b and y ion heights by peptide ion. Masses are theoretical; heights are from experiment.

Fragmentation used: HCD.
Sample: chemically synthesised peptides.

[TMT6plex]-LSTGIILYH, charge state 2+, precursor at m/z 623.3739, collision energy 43
1. 156.077 (989) <y1>
2. 319.140 (140) <y2>
3. 343.254 (160) <b1>
4. 430.286 (150) <b2>
5. 432.224 (20) <y3>
6. 531.334 (110) <b3>
7. 588.355 (929) <b4>
8. 701.440 (999) <b5>
9. 814.524 (370) <b6>
10. 927.608 (60) <b7>

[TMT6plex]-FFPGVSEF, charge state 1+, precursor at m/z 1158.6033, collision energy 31
1. 377.239 (669) <b1>
2. 524.307 (999) <b2>
3. 621.360 (50) <b3>
4. 635.304 (350) <y6>
5. 678.381 (270) <b4>
6. 777.450 (250) <b5>
7. 782.372 (140) <y7>
8. 864.482 (120) <b6>
9. 993.524 (140) <b7>

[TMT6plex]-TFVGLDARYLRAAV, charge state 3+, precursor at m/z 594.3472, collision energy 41
1. 331.218 (150) <b1>
2. 416.262 (160) <y4>
3. 424.759 (20) <y7++>
4. 460.277 (999) <y8++>
5. 478.286 (220) <b2>
6. 517.791 (20) <y9++>
7. 529.346 (130) <y5>
8. 545.316 (40) <b8++>
9. 574.333 (20) <y10++>
10. 577.355 (140) <b3>
11. 602.844 (10) <y11++>
12. 626.848 (20) <b9++>
13. 634.376 (220) <b4>
14. 652.378 (20) <y12++>
15. 683.390 (30) <b10++>
16. 692.409 (200) <y6>
17. 725.912 (20) <y13++>
18. 747.460 (60) <b5>
19. 832.478 (30) <b13++>
20. 862.487 (230) <b6>
21. 933.524 (20) <b7>

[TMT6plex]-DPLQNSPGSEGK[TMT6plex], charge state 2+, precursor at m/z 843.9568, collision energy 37
1. 345.197 (999) <b1>
2. 376.276 (100) <y1>
3. 402.227 (30) <y6++>
4. 433.297 (320) <y2>
5. 442.250 (110) <b2>
6. 555.334 (190) <b3>
7. 562.340 (90) <y3>
8. 649.372 (70) <y4>
9. 671.862 (50) <y11++>
10. 683.393 (200) <b4>
11. 706.393 (80) <y5>
12. 797.435 (190) <b5>
13. 803.446 (669) <y6>
14. 884.468 (150) <b6>
15. 890.478 (200) <y7>
16. 1004.521 (160) <y8>
17. 1038.542 (10) <b8>
18. 1125.574 (20) <b9>
19. 1132.580 (70) <y9>
20. 1245.664 (20) <y10>
21. 1254.616 (30) <b10>
22. 1311.638 (10) <b11>
23. 1342.716 (200) <y11>

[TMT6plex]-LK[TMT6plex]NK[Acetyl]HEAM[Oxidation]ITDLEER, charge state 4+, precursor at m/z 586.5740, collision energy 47
1. 175.119 (559) <y1>
2. 304.162 (589) <y2>
3. 328.892 (40) <b4+++>
4. 343.254 (70) <b1>
5. 350.760 (90) <b2++>
6. 374.578 (360) <b5+++>
7. 407.781 (320) <b3++>
8. 417.592 (609) <b6+++>
9. 433.204 (120) <y3>
10. 441.271 (260) <b7+++>
11. 490.283 (30) <b8+++>
12. 492.834 (999) <b4++>
13. 546.288 (559) <y4>
14. 561.363 (490) <b5++>
15. 625.885 (230) <b6++>
16. 661.403 (90) <b7++>
17. 700.512 (20) <b2>
18. 762.363 (260) <y6>
19. 814.555 (30) <b3>
20. 875.447 (100) <y7>
21. 984.661 (20) <b4>

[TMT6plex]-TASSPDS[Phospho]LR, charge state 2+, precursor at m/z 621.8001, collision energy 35
1. 175.119 (999) <y1>
2. 288.203 (729) <y2>
3. 331.218 (270) <b1>
4. 402.255 (200) <b2>
5. 455.201 (60) <y3>
6. 489.287 (180) <b3>
7. 576.319 (669) <b4>
8. 788.399 (320) <b6>